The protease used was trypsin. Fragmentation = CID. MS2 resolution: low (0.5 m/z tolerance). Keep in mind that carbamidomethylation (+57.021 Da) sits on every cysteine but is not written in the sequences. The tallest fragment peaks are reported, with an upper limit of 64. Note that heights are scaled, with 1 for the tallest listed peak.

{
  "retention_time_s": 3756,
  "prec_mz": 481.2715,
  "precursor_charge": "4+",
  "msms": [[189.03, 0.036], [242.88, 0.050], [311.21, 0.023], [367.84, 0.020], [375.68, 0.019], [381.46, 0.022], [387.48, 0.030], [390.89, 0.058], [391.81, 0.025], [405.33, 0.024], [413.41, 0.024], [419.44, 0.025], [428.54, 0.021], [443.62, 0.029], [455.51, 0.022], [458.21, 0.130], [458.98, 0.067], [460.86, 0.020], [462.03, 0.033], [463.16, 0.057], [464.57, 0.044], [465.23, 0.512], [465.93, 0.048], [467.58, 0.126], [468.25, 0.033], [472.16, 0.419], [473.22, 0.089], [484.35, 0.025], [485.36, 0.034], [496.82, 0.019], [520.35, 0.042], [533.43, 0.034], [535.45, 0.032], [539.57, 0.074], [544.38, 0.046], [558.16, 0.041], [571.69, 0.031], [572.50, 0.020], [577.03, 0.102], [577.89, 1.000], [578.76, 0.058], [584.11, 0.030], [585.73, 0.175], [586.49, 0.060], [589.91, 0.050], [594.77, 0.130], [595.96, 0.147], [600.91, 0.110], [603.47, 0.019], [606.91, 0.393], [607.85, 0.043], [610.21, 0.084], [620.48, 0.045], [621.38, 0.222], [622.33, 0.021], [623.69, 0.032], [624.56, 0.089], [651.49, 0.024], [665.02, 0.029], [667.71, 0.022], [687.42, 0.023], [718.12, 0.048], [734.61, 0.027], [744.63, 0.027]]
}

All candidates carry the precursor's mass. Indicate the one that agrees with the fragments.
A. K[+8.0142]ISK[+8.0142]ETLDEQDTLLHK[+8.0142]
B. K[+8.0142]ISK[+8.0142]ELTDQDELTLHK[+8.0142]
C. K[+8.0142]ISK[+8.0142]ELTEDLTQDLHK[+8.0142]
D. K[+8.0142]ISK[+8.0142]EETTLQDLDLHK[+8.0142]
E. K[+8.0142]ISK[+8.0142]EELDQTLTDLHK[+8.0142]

E = K[+8.0142]ISK[+8.0142]EELDQTLTDLHK[+8.0142]. Totals of matched b and y ions: 13 for A, 10 for B, 11 for C, 11 for D and 16 for E.

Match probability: 0.99
Peak assignments: y3 (405.33); y4 (520.35); b10-18^2+ (585.73); b10^2+ (594.77); y15^3+ or y10^2+ (595.96); y5 (621.38); y5 isotope (622.33)